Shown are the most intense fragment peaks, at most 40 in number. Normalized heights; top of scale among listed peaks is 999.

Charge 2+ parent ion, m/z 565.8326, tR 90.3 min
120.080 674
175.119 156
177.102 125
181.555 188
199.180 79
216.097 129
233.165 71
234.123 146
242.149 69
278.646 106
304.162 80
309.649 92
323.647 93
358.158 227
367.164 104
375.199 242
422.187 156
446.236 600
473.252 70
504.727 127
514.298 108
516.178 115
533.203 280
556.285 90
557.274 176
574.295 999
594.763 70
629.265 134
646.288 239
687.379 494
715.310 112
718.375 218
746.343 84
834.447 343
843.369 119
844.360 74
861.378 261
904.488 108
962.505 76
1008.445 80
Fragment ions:
175.119: y1
199.180: a2
304.162: y2
514.298: y4
904.488: y7
Call: LLNYLPLER, probability 75%

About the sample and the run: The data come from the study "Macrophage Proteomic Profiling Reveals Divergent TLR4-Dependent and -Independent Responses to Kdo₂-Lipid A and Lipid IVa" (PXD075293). Sampled organism(s): Mus musculus. Conditions of this sample: strain: immortalized bone-marrow-derived macrophages (iBMDM); material: cells; genotype: wild type; treatment: Pam3CSK4 priming then transfected Kdo2-lipid A (double stimulation); time: 6 h priming then 24 h transfection. The sample was digested using trypsin. Fragmentation by HCD; spectra measured on LTQ Orbitrap Elite.